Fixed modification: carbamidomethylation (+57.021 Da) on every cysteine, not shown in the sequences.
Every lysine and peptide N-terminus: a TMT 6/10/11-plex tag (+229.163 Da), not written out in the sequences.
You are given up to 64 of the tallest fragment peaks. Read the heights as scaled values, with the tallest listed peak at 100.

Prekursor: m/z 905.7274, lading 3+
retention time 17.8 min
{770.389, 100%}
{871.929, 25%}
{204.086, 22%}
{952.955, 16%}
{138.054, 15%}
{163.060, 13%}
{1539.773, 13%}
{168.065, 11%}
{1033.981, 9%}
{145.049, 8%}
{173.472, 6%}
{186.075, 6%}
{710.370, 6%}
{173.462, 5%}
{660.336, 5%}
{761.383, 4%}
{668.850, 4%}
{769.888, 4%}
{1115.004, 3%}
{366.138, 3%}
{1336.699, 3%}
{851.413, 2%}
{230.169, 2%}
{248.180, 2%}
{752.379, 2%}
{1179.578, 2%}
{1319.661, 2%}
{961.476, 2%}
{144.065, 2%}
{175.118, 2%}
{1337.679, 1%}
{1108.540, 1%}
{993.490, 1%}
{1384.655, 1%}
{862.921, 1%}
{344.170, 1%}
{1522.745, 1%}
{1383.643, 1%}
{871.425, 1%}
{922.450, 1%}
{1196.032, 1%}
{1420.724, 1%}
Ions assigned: {"770.389": "Y1++", "871.929": "Y2++", "204.086": "HexNAc", "952.955": "Y3++", "138.054": "HexNAc fragment", "1539.773": "Y1", "168.065": "HexNAc-2H2O", "1033.981": "Y4++", "186.075": "HexNAc-H2O", "668.850": "Y0++", "1115.004": "Y5++", "366.138": "HexHexNAc", "1336.699": "Y0", "230.169": "tag ion", "144.065": "HexNAc fragment", "175.118": "y1", "993.490": "y9", "344.170": "y2-NH3", "922.450": "y8"}
Best match: N(+1378.48)ASNAAFAWR, 0.90
Precursor mass error: -1.5 ppm
Matched intensity: 76%
Cleavages seen: 3 of 9
Taxon: Chaetomium thermophilum
Measured neutral mass: 2714.160 Da
Order taken from the database: S3-W9

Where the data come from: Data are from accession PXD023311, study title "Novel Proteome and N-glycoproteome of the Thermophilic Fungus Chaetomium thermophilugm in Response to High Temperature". Organism of origin: Thermochaetoides thermophila. The enzyme used for digestion was trypsin. Which instrument and fragmentation? Q Exactive Plus and HCD.